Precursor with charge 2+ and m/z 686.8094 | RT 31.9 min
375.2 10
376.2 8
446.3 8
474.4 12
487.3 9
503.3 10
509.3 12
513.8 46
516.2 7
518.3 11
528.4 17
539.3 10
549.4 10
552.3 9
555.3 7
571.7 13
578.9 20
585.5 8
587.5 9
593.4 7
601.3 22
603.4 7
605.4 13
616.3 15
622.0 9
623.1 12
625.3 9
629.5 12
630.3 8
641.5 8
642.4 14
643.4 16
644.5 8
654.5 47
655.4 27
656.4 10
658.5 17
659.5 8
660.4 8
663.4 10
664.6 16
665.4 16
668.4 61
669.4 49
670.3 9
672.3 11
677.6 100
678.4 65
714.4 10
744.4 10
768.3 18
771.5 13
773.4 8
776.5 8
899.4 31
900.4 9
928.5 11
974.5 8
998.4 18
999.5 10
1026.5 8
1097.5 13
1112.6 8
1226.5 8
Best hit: AGFVVMSEEM(ox)EK
Estimated probability: 0.98
Next best: nothing close
Modifications: oxidation on M10; Molecular formula: C58H93N13O21S2; Calculated monoisotopic mass: 1371.6050 Da; Precursor error: -0.6 ppm; Intensity explained: 25%; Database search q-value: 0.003; Cleavage: one end was not made by the enzyme
Assignments: 375.2 is b4, 446.3 is a5, 474.4 is b5, 549.4 is y9++, 552.3 is y4, 605.4 is b6, 677.6 is precursor-H2O++, 768.3 is y6, 899.4 is y7, 900.4 is y7 13C, 998.4 is y8, 999.5 is y8 13C, 1097.5 is y9 or b10

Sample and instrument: Sample details: run type: standard; material: synthetic tryptic peptide pool. Acquired on Orbitrap Fusion ETD with CID. Fragments were measured at unit resolution, so match them within 0.5 m/z. No biological sample was used; the peptides were synthesised.